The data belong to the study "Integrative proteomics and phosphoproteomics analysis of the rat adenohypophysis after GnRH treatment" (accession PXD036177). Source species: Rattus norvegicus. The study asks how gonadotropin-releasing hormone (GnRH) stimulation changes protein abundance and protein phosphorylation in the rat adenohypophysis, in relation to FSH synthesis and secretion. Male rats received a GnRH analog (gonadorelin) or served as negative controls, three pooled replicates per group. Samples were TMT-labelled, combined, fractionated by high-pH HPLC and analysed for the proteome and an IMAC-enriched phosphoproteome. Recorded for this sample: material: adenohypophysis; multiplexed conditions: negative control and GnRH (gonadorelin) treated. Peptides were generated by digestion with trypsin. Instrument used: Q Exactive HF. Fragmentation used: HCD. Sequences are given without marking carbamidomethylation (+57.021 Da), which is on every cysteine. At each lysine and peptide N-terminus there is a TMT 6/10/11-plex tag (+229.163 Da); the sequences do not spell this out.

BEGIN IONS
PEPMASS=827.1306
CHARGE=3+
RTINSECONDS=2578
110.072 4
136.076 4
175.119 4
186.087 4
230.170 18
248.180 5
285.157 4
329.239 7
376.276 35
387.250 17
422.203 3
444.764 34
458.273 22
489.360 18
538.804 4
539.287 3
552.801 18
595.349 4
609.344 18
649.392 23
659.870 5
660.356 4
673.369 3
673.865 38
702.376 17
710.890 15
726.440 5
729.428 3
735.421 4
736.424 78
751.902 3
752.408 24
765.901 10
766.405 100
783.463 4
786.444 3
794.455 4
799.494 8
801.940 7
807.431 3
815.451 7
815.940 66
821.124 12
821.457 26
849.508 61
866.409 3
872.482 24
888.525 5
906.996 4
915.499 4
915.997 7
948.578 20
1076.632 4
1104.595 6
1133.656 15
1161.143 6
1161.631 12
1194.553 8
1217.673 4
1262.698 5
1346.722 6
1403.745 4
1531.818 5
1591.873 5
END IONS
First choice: AKDDSELEGQVISCLK, probability 99%
Modified residues: only the fixed ones | Calculated monoisotopic mass: 2478.3608 Da | Error: +3.7 ppm | Intensity explained: 76% | Bonds covered: 12 of 15 | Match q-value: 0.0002 | From protein: Golgi apparatus protein 1 (Glg1, Q62638) | Order not fixed by the main ion series: A1-D3, S5-E6
Ion assignments: int(GQ) (186.087) | whole tag (230.170) | int(GQV) (285.157) | y1 (376.276) | b3++ (387.250) | b4++ (444.764) | y2 (489.360) | b6++ (552.801) | b7++ (609.344) | y3 (649.392) | b8++ (673.865) | b9++ (702.376) | y4 (736.424) | b10++ (766.405) | b11-NH3++ (807.431) | b11++ (815.940) | precursor-H2O+++ (821.124) | precursor-NH3+++ (821.457) | y5 (849.508) | b12++ (872.482) | b4 (888.525) | b13-H2O++ (906.996) | b13++ (915.997) | y6 (948.578) | y7 (1076.632) | b6 (1104.595) | y8 (1133.656) | b7 (1217.673) | y9 (1262.698) | b8 (1346.722) | b9 (1403.745)